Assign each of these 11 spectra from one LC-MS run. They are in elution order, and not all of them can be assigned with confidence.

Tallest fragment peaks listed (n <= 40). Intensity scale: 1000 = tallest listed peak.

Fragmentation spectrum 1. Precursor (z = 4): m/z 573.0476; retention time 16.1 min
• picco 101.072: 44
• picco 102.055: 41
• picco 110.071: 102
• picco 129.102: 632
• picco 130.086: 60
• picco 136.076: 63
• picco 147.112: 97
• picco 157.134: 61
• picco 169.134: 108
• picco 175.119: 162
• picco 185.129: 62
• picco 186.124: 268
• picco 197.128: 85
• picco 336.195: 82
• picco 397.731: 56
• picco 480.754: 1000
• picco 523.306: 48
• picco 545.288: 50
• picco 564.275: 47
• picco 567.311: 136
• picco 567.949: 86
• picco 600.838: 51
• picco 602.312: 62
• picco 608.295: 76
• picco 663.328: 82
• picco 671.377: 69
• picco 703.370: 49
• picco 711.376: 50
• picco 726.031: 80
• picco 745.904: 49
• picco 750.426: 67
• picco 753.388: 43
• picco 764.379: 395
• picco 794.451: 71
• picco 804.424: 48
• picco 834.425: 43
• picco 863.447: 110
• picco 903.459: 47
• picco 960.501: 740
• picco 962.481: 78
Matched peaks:
147.11 y1 +K
663.33 y6
602.31 y11++
834.43 y15++
726.03 y19+++
129.10 y1-H2O
130.09 y1-NH3
101.07 imm(Q)
102.06 imm(E)
110.07 imm(H)
136.08 imm(Y)
Match: LNEKHYGMLQGLNKSETAQK (0.90)
Mass error: +1.3 ppm
Matched intensity: 24%
Bonds covered: 5 of 19

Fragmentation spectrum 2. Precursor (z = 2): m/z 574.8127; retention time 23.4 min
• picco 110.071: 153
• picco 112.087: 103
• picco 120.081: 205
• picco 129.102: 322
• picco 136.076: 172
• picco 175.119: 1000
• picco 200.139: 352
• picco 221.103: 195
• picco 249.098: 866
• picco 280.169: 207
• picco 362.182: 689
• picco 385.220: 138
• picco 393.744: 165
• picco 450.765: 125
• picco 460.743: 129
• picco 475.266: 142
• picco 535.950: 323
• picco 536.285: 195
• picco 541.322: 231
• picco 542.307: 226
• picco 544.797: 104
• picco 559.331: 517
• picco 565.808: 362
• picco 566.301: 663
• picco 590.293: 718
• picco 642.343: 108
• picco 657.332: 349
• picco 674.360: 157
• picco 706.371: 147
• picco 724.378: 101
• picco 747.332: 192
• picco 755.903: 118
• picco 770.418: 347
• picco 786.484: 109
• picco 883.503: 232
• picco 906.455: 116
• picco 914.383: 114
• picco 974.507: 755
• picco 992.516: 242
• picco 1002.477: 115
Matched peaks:
175.12 y1 +R
559.33 y4 +LRD
280.17 y4++
674.36 y5 +D
450.77 y7++ +LL
249.10 b2 +(-17.03)-QH
362.18 b3 +L
475.27 b4 +L
590.29 b5 +D
974.51 b8 +LRD
541.32 y4-H2O
542.31 y4-NH3
657.33 y5-NH3
770.42 y6-NH3
385.22 y6-H2O++
883.50 y7-NH3
221.10 a2
565.81 prec-H2O++
566.30 prec-NH3++
110.07 imm(H)
112.09 imm(R-NH3)
Match: (-17.03)-QHLLDLRDR (0.99)
Mass error: +0.9 ppm
Matched intensity: 71%
Bonds covered: 5 of 8

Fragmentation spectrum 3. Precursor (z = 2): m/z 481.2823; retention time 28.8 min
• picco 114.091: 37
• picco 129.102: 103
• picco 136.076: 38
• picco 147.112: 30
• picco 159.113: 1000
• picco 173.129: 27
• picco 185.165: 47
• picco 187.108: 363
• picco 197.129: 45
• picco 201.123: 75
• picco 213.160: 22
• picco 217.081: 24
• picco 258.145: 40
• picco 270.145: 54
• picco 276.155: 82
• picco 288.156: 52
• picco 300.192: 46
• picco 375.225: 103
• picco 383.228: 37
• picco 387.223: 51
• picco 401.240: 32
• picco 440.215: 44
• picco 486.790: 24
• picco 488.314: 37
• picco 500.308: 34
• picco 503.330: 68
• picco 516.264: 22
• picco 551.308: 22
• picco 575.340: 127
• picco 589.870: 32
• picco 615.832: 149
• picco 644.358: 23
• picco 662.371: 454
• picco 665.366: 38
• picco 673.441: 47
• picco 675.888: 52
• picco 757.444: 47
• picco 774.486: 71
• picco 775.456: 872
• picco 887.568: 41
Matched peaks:
147.11 y1 +K
276.16 y2 +E
375.23 y3 +V
575.34 y5 +SL
662.37 y6 +S
775.46 y7 +L
187.11 b2 +SV
300.19 b3 +L
387.22 b4 +S
129.10 y1-H2O
258.15 y2-H2O
644.36 y6-H2O
757.44 y7-H2O
159.11 a2
173.13 int(LS-CO)
185.17 int(VL-CO)
201.12 int(LS)
213.16 int(VL)
270.15 int(LSS-H2O)
288.16 int(LSS)
401.24 int(LSSL)
Match: SVLSSLVEK (0.99)
Mass error: +0.9 ppm
Matched intensity: 81%
Bonds covered: 6 of 8

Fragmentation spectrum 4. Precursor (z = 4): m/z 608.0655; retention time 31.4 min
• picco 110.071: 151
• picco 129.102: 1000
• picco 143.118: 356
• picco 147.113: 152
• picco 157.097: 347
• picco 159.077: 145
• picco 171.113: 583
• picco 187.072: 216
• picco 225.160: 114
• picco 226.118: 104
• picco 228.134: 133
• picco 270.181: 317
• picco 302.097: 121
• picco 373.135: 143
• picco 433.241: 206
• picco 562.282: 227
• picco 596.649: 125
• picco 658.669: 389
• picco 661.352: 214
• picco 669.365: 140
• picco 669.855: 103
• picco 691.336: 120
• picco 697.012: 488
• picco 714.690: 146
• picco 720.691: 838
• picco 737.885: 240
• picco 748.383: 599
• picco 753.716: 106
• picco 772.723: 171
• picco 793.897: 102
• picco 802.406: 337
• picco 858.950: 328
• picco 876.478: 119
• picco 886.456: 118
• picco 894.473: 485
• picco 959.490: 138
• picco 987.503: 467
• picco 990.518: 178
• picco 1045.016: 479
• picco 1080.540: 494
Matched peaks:
147.11 y1 +K
433.24 y4 +SAQ
562.28 y5 +E
661.35 y6 +V
748.38 y7 +S
876.48 y8 +K
990.52 y9 +N
669.37 y12++ +SFL
737.89 y13++ +H
802.41 y14++ +E
858.95 y15++ +L
894.47 y16++ +A
596.65 y16+++
987.50 y18++ +GE
658.67 y18+++
1045.02 y19++ +D
697.01 y19+++
1080.54 y20++ +A
720.69 y20+++
753.72 y21+++ +V
772.72 y22+++ +G
171.11 b2 +LG
270.18 b3 +V
129.10 y1-H2O
793.90 y14-NH3++
143.12 a2
157.10 int(GV)
159.08 int(SA)
187.07 int(AD)
228.13 int(LN)
302.10 int(DGE)
373.14 int(ADGE)
110.07 imm(H)
Match: LGVADGEALEHSFLNKSVESAQK (0.99)
Mass error: +3.9 ppm
Matched intensity: 92%
Bonds covered: 17 of 22

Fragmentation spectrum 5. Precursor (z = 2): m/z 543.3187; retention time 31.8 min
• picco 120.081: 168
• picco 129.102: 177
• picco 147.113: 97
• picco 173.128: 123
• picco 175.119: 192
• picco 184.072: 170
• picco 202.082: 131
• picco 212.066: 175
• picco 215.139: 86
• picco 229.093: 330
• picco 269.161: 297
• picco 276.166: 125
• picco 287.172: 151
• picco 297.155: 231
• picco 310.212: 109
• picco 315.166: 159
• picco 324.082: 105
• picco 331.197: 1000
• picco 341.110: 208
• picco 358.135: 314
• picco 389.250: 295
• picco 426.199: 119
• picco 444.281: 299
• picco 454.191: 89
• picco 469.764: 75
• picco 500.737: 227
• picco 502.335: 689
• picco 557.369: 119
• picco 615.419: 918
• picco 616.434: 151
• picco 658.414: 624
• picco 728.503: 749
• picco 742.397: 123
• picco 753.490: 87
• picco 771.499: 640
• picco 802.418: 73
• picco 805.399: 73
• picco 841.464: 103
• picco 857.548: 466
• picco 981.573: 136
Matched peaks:
175.12 y1 +R
276.17 y2 +T
389.25 y3 +L
502.34 y4 +L
615.42 y5 +L
728.50 y6 +L
857.55 y7 +E
229.09 b2 +NN
358.14 b3 +E
212.07 b2-NH3
341.11 b3-NH3
454.19 b4-NH3
215.14 int(LT)
Match: NNELLLLTR (0.99)
Mass error: -1.1 ppm
Matched intensity: 45%
Bonds covered: 7 of 8
Probably co-isolated: GGSILTILPSK, 2+, precursor 543.33. Ions: y1 147.11, b3 202.08, b4 315.17, y3 331.20, y4 444.28, y5 557.37, y6 658.41, y7 771.50

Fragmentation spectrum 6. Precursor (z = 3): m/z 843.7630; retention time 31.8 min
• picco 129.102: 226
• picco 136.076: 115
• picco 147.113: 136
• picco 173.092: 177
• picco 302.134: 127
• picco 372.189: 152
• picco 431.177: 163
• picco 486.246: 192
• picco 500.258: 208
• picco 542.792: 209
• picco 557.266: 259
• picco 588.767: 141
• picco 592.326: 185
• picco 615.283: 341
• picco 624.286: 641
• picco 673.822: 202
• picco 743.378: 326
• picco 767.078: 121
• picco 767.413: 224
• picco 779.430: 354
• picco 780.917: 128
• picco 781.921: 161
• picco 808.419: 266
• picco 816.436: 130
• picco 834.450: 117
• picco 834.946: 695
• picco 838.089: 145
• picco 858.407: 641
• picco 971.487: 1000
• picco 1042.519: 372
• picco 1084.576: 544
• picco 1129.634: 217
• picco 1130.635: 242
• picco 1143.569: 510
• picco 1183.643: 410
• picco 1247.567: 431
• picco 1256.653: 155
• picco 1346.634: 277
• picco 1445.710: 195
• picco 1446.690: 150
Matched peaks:
500.26 y4
615.28 y5 +D
858.41 y7 +DK
971.49 y8 +I
486.25 y8++
1084.58 y9 +I
542.79 y9++
1183.64 y10 +V
592.33 y10++
767.08 y21+++
372.19 b7++
588.77 b11++
1247.57 b12 +A
624.29 b12++
1346.63 b13 +V
673.82 b13++
1445.71 b14 +V
838.09 prec-NH3+++
767.41 y21+++ isotope
Match: DDGSVLRFDGNAVVIIDKDNNPR (0.90)
Mass error: +2.1 ppm
Matched intensity: 55%
Bonds covered: 10 of 22

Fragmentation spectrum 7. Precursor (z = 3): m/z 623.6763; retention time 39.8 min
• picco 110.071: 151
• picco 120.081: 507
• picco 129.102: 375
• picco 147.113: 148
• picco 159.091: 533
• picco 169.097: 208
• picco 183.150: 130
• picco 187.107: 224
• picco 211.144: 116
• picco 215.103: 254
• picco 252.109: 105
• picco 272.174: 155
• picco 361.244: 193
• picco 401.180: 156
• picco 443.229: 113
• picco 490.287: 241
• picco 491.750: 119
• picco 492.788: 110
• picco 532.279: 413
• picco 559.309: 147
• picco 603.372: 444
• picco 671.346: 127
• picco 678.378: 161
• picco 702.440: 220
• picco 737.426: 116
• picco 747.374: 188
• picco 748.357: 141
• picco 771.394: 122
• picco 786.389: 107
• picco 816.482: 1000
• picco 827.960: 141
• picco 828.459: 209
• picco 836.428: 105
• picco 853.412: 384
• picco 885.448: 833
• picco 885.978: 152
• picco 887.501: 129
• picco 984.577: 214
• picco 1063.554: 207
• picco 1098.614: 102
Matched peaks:
147.11 y1 +K
361.24 y3 +TL
490.29 y4 +E
603.37 y5 +I
702.44 y6 +V
816.48 y7 +N
984.58 y9 +PA
492.79 y9++
1098.61 y10 +N
678.38 y12++ +KE
827.96 y14++ +WL
215.10 b2 +VD
401.18 b3 +W
771.39 b6 +LKE
885.45 b7 +N
443.23 b7++
491.75 b8++ +P
129.10 y1-H2O
187.11 a2
169.10 int(PA)
159.09 imm(W)
828.46 y14++ isotope
Match: VDWLKENPANVIETLK (0.99)
Mass error: +1.4 ppm
Matched intensity: 64%
Bonds covered: 12 of 15

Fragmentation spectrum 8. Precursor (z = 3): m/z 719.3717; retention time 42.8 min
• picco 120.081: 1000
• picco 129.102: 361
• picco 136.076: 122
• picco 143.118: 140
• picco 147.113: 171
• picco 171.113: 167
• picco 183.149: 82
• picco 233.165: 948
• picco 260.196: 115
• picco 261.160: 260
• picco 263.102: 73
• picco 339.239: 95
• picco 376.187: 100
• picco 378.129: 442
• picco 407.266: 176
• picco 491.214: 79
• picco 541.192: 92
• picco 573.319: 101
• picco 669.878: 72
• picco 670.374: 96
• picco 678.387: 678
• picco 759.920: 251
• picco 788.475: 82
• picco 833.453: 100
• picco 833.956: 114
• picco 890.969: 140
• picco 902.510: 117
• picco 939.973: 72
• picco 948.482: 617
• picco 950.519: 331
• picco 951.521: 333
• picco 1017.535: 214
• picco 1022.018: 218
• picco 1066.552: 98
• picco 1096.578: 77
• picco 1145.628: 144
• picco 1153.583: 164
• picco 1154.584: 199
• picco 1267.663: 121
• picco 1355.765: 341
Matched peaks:
147.11 y1 +K
260.20 y2 +I
407.27 y3 +F
902.51 y8
1017.54 y9 +D
1145.63 y10 +K
573.32 y10++
1355.77 y12 +PL
678.39 y12++
759.92 y13++ +Y
833.45 y14++ +F
890.97 y15++ +D
948.48 y16++ +D
1022.02 y17++ +F
261.16 b2 +LF
376.19 b3 +D
491.21 b4 +D
129.10 y1-H2O
669.88 y12-NH3++
233.17 a2
263.10 int(FD)
339.24 int(PLK)
378.13 int(FDD)
541.19 int(DDFY)
120.08 imm(F)
136.08 imm(Y)
670.37 y12-NH3++ isotope
833.96 y14++ isotope
Match: LFDDFYPLKDNGPNIFIK (0.99)
Mass error: -2.7 ppm
Matched intensity: 80%
Bonds covered: 12 of 17

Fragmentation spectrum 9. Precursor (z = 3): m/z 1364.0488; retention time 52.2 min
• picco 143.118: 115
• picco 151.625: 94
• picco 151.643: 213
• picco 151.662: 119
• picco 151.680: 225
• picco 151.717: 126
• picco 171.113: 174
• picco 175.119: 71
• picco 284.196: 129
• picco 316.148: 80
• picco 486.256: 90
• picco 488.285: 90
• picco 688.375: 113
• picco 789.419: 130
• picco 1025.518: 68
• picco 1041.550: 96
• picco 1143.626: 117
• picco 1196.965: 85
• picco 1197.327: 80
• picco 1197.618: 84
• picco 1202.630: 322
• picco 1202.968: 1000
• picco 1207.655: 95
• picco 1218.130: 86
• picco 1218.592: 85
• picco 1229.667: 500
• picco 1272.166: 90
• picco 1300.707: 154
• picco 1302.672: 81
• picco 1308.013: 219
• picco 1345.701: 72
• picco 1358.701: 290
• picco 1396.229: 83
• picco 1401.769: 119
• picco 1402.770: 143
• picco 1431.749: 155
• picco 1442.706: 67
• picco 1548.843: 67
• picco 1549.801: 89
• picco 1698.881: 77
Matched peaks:
175.12 y1 +R
488.29 y4 +EIA
1229.67 y11
1300.71 y12 +A
1401.77 y13 +T
1548.84 y14 +F
171.11 b2 +AV
284.20 b3 +L
486.26 b5 +SD
143.12 a2
316.15 int(LSD)
1402.77 y13 isotope
Match: AVLSDPISDFLTRLKNASLAGNEEFTAPCSNIKVEIAR (0.60)

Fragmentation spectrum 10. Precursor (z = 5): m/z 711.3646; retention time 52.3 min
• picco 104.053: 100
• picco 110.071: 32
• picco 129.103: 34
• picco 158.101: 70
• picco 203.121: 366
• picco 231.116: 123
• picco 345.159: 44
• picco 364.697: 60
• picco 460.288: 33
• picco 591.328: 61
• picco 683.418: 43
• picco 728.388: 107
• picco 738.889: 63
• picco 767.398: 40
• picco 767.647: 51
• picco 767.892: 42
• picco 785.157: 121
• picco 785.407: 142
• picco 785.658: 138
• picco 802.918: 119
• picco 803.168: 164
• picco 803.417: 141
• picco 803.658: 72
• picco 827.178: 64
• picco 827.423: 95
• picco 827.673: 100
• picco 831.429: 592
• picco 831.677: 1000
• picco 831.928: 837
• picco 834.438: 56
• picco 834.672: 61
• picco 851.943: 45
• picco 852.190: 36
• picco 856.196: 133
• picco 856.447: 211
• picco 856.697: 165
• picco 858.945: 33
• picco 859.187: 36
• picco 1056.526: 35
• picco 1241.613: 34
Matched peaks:
460.29 y4
591.33 y5 +M
728.39 y6 +H
364.70 y6++
231.12 b2 +MV
345.16 b3 +N
203.12 a2
104.05 imm(M)
110.07 imm(H)
Match: MVNAADLIGREVESLRQESNELEQIHMALTR (0.60)

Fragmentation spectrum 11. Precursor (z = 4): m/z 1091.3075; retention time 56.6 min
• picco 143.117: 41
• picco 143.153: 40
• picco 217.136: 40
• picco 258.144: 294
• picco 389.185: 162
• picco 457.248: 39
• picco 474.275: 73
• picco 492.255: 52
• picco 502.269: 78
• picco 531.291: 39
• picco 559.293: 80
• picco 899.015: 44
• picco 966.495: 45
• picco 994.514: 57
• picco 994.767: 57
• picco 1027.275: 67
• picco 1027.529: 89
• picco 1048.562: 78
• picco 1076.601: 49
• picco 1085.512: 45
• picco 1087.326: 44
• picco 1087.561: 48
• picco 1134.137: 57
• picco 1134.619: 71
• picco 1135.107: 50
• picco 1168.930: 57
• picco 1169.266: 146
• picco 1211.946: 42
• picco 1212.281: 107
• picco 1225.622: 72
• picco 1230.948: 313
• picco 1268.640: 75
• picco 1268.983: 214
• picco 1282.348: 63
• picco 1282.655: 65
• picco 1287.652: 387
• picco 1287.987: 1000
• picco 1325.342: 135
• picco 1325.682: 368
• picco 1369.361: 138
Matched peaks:
899.02 y16++
1076.60 y19++ +LLE
1134.14 y20++ +D
1168.93 y30+++
1211.95 y31+++ +E
1230.95 y32+++ +G
1268.64 y33+++ +L
1287.65 y34+++ +G
1325.34 y35+++ +L
258.14 b3 +SGI
389.19 b4 +M
502.27 b5 +L
559.29 b6 +G
474.28 a5
531.29 a6
1169.27 y30+++ isotope
1212.28 y31+++ isotope
1268.98 y33+++ isotope
1287.99 y34+++ isotope
1325.68 y35+++ isotope
Match: SGIMLGLGETEEELFRSMDDLLEHGVTVLTLGQYLRPSR (0.90)
Mass error: -0.6 ppm
Matched intensity: 76%
Bonds covered: 10 of 38

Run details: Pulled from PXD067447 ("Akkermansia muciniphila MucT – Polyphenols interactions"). Organism of origin: Akkermansia muciniphila ATCC BAA-835. Conditions of this sample: strain: MucT (ATCC BAA-835); material: cells; medium: basal medium; treatment: vehicle control; time: 12 h. Proteolysis was carried out with trypsin. Which instrument and fragmentation? Orbitrap Exploris 480 and HCD.